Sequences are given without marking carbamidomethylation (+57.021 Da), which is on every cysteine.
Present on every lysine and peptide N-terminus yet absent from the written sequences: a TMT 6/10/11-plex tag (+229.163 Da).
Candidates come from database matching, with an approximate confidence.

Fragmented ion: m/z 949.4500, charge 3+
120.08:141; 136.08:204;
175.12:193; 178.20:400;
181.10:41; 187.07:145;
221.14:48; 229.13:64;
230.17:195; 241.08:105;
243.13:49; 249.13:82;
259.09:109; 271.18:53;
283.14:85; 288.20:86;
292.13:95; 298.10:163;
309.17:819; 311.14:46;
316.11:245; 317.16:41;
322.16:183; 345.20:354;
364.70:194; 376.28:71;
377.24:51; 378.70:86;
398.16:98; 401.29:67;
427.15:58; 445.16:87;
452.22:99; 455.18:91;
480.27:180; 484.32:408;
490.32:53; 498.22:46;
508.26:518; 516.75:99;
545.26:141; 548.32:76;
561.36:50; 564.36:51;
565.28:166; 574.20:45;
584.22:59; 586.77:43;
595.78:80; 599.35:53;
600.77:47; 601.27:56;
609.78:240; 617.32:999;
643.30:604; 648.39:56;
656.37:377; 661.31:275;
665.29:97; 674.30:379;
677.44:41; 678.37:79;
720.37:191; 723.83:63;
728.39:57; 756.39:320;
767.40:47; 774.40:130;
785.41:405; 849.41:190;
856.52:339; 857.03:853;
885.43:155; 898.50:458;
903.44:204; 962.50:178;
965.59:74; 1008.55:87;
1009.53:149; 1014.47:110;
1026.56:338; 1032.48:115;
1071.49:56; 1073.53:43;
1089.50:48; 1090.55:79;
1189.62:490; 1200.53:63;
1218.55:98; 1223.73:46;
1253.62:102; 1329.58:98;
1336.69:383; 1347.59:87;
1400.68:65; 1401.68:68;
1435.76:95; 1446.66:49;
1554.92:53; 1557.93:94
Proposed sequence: DYH(ox)IEEGEEVFYQLEGDM(ox)ILR (confidence 90%)
PTMs: oxidation on H3 and oxidation on M18; Share of listed intensity explained: 62%; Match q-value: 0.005; Protein's organism: Mus musculus
Labelled peaks: 120.08 -> F immonium; 136.08 -> Y immonium; 175.12 -> y1; 230.17 -> intact tag; 271.18 -> y2-NH3; 288.20 -> y2; 298.10 -> int EEG-H2O; 316.11 -> int EEG; 322.16 -> b3-H2O++; 345.20 -> b1; 378.70 -> b4-H2O++; 401.29 -> y3; 445.16 -> int EEGE; 452.22 -> b5++; 480.27 -> a2; 484.32 -> y4-CH4SO; 508.26 -> b2; 516.75 -> b6++; 545.26 -> b7++; 548.32 -> y4; 599.35 -> y5-CH4SO; 600.77 -> b8-H2O++; 601.27 -> b8-H2O++ 13C; 609.78 -> b8++; 643.30 -> b3-H2O; 656.37 -> y6-CH4SO; 661.31 -> b3; 665.29 -> b9-H2O++; 674.30 -> b9++; 720.37 -> y6; 723.83 -> b10++; 756.39 -> b4-H2O; 774.40 -> b4; 785.41 -> y7-CH4SO; 849.41 -> y7; 885.43 -> b5-H2O; 898.50 -> y8-CH4SO; 903.44 -> b5; 962.50 -> y8; 1014.47 -> b6-H2O; 1026.56 -> y9-CH4SO; 1032.48 -> b6; 1071.49 -> b7-H2O; 1073.53 -> y9-NH3; 1089.50 -> b7; 1090.55 -> y9; 1189.62 -> y10-CH4SO; 1200.53 -> b8-H2O; 1218.55 -> b8; 1253.62 -> y10; 1329.58 -> b9-H2O; 1336.69 -> y11-CH4SO; 1347.59 -> b9; 1400.68 -> y11; 1401.68 -> y11 13C; 1435.76 -> y12-CH4SO; 1446.66 -> b10

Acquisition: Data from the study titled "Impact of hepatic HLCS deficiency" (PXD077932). Material from Mus musculus was analysed. Sample details: run type: fraction series; material: liver; genotype: Hlcs floxed; time: 24 h fasted; tmt mix: eGFP-injected control and iCre-injected Hlcs liver knockout; fraction: 24. Enzyme: trypsin. How were the spectra acquired? On Orbitrap Fusion Lumos, using HCD.